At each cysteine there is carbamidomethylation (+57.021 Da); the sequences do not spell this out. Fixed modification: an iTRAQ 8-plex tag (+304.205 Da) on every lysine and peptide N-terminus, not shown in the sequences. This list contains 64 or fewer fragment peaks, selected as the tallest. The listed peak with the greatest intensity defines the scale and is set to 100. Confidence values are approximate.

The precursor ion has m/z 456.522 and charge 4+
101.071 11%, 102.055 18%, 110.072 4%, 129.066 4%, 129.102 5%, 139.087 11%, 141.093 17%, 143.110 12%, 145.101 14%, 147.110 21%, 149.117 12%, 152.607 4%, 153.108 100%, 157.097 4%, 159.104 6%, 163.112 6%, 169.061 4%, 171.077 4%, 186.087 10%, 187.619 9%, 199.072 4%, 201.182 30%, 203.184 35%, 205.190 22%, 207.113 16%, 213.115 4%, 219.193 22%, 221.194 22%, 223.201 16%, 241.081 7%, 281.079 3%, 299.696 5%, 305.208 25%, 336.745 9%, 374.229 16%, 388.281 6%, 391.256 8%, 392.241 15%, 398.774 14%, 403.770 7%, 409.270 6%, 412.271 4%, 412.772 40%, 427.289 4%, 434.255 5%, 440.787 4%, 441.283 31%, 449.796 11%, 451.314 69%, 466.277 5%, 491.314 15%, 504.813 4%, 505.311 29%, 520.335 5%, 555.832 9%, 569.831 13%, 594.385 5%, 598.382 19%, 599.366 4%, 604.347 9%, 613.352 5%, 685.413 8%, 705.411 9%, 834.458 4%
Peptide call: SKGQESFK, probability 99%
Bond coverage: 7 of 7 | Observed mass: 1822.059 Da | Residues the ladder does not order: none
Ions assigned: y1 +K 451.31, y2 +F 598.38, y2^2+ 299.70, y3 +S 685.41, b1 +S 392.24, b2^2+ +K 412.77, b3^2+ +G 441.28, b4^2+ +Q 505.31, b5^2+ +E 569.83, b6^2+ +S 613.35, b2-18^2+ 403.77, b6-18^2+ 604.35, imm. Q 101.07, imm. E 102.06, cleaved tag 305.21

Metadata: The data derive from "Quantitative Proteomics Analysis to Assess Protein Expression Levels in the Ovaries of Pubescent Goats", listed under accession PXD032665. Taxonomy: Capra hircus. The peptides result from digestion with trypsin. Run on Q Exactive HF.